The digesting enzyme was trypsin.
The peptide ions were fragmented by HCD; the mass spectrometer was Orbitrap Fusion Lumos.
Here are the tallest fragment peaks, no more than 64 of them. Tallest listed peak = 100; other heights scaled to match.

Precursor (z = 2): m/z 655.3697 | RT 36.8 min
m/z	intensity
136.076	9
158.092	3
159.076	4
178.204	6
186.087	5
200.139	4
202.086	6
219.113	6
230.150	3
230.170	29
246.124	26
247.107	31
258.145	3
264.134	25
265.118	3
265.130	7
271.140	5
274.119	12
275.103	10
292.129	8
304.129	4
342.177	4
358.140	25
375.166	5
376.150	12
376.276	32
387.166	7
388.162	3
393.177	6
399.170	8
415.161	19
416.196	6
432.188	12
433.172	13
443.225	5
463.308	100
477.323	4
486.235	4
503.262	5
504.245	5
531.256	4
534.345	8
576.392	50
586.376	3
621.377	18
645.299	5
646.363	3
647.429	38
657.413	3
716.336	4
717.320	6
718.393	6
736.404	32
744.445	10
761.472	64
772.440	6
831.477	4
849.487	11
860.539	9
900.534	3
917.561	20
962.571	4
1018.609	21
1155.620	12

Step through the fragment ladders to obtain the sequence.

Precursor at m/z 655.3697 and 2+, hence neutral mass 1308.725 Da.

y series, C-terminal end first, starting from the mass of water plus a proton (19.018):
y1 376.276: +357.258 = K(+229.16)
y2 463.308: +87.032 = S
y3 576.392: +113.084 = L/I
y4 647.429: +71.037 = A
y5 761.472: +114.043 = N
y6 860.539: +99.067 = V
y7 917.561: +57.022 = G
y8 1018.609: +101.048 = T
From: last y ion; to: whole peptide (MH+); difference: 291.12 = a gap that may be Q + Y (this step gives no order)

Start at 1.007 (a proton) and follow the b series from the N-terminus:
b2 292.129: +291.122 = a gap that may be Q + Y (this step gives no order)
b3 393.177: +101.048 = T

Combined: [291.122]TGVNALSK[TMT6plex]. These steps give only the mass of each gap. Leu and Ile weigh the same, so both are written L.

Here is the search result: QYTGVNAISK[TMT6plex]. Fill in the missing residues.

- QY: calculated 291.122, observed 291.122
Calculated mass 1308.724 Da; observed 1308.725 Da.

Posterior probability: 99%
Fragment assignments:
Y immonium 136.08
internal NA-CO 158.09
internal TG 159.08
internal NA 186.09
cleaved tag 230.17
internal YT-H2O 247.11
internal TGV 258.15
a2 264.13
internal YT 265.12
internal GVN 271.14
b2-H2O 274.12
b2-NH3 275.10
b2 292.13
internal GVNA 342.18
b3-H2O 375.17
b3-NH3 376.15
y1 376.28
b3 393.18
b4-H2O 432.19
b4-NH3 433.17
y2 463.31
b5-H2O 531.26
y3 576.39
b6-H2O 645.30
parent-H2O 2+ 646.36
y4 647.43
b7-H2O 716.34
b7-NH3 717.32
y5-NH3 744.45
y5 761.47
y6 860.54
y7-NH3 900.53
y7 917.56
y8 1018.61